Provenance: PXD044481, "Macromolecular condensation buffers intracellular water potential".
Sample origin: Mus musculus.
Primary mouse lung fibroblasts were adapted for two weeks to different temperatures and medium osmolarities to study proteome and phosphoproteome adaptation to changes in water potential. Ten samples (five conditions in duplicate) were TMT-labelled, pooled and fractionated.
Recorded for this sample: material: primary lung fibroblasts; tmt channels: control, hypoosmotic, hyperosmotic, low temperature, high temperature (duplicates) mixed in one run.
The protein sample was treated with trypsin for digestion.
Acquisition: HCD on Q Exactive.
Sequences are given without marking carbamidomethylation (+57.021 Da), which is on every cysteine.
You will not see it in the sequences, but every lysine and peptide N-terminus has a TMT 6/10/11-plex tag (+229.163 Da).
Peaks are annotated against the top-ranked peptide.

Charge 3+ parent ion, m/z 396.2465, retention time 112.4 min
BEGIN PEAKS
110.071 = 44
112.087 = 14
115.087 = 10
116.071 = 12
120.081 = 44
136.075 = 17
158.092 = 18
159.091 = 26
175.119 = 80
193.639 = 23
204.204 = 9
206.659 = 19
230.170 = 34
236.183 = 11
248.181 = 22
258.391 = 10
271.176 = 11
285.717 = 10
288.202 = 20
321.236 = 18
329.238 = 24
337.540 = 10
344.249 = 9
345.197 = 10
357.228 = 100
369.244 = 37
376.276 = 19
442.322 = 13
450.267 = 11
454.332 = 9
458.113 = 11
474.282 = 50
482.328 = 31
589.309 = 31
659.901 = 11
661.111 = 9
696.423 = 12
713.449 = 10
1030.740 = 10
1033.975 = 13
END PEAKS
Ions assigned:
m/z 175.119: y1+
m/z 288.202: y2+
m/z 474.282: y3+
m/z 589.309: y4+
m/z 193.639: b1++
m/z 713.449: b4+
m/z 357.228: b4++
m/z 450.267: b5++
m/z 158.092: y1-NH3+
m/z 271.176: y2-NH3+
m/z 482.328: b2-NH3+
m/z 696.423: b4-NH3+
m/z 112.087: immonium R-NH3
m/z 159.091: immonium W
m/z 230.170: intact tag
Likeliest peptide: RLVDWLR, probability 99%
Molecular formula: C52[13C]4H92N15[15N]O12; Theoretical neutral mass: 1185.7185 Da; Precursor mass error: -0.7 ppm; Matched intensity: 53%; Bonds covered: 5 of 6; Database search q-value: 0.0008; Measured neutral mass: 1185.718 Da; Order taken from the database: L2-V3